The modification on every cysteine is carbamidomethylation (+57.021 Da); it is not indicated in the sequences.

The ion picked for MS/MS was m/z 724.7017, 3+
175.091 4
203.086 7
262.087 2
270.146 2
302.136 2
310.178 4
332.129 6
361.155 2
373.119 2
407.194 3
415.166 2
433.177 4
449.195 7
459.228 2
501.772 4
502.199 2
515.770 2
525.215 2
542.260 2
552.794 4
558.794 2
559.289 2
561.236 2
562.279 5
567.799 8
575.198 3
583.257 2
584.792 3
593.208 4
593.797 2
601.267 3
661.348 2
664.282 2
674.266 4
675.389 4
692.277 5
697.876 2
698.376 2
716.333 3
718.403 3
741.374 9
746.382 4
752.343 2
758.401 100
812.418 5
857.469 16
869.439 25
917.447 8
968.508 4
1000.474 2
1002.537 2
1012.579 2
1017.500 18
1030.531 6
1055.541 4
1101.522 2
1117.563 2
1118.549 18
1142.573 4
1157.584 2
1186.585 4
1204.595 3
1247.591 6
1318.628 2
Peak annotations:
y2 +KY: 310.178
y6: 698.376
y8 +GG: 812.418
y9 +G: 869.439
y10 +V: 968.508
y11 +S: 1055.541
y12 +S: 1142.573
b8: 746.382
b11 +GGG: 917.447
b11++: 459.228
b12 +L: 1030.531
b12++: 515.770
b13 +S: 1117.563
b13++: 559.289
b14 +S: 1204.595
b14-H2O: 1186.585
b14-H2O++: 593.797
a12: 1002.537
Top hit: SSSSGRAIGGGLSSVGGGSSTIKY - 90%
PTMs: none | Chemical formula: C89H150N28O35 | Backbone bonds with an ion: 9 of 23 | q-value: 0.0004 | Neutral mass: 2171.083 Da

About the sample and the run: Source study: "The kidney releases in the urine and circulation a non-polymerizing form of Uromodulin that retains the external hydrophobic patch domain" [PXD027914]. Sample source (organism): Homo sapiens. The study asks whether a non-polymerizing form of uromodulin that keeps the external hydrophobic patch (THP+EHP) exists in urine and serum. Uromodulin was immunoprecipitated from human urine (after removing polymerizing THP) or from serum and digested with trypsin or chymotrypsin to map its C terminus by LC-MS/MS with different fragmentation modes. Sample conditions: method: Orbitrap Fusion Lumos, chymotrypsin digest, EThcD. Protease for the digest: chymotrypsin. Precursors were fragmented using HCD.